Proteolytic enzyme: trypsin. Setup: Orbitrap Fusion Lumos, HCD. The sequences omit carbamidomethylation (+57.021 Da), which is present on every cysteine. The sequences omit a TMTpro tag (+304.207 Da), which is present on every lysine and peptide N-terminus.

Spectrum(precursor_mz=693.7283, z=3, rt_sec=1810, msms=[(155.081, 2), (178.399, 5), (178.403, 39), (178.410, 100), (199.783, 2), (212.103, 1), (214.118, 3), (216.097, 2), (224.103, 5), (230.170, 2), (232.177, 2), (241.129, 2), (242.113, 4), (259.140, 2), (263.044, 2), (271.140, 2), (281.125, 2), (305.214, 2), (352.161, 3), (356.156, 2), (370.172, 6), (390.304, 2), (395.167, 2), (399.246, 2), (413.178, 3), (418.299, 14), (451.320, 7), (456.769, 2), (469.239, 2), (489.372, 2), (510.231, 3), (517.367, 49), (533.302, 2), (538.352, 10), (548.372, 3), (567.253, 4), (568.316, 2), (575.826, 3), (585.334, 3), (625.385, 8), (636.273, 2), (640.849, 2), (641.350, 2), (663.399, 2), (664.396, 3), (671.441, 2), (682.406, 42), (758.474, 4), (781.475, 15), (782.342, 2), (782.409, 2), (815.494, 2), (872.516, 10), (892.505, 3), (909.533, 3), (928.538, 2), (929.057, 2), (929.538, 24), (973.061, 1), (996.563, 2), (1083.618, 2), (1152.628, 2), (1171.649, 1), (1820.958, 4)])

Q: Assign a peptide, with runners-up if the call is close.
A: LVPGSGGGPGSQVGSSK (confident)

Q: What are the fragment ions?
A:
155.081	int PG
212.103	int GGP
216.097	int SQ
224.103	int PGS-H2O
242.113	int PGS
305.214	intact tag
356.156	int PGSGG
370.172	int PGSQ
390.304	a1
413.178	int PGSGGG
418.299	b1
451.320	y1
469.239	int PGSQV
489.372	a2
517.367	b2
538.352	y2
575.826	y9++
625.385	y3
664.396	y4-H2O
671.441	b4
682.406	y4
758.474	b5
781.475	y5
815.494	b6
872.516	b7
892.505	y6-NH3
909.533	y6
929.538	b8
996.563	y7
1083.618	b10
1152.628	b11-H2O

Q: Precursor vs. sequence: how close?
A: Expected m/z 693.7278; deviation +0.7 ppm.

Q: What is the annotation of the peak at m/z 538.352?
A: m/z 538.352 = y2; the last 2 residues (SK), charge 1+.

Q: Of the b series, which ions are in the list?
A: b1, b2, b4, b5, b6, b7, b8 and b10.

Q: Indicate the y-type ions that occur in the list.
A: y1, y2, y3, y4, y5, y6, y7 and y9.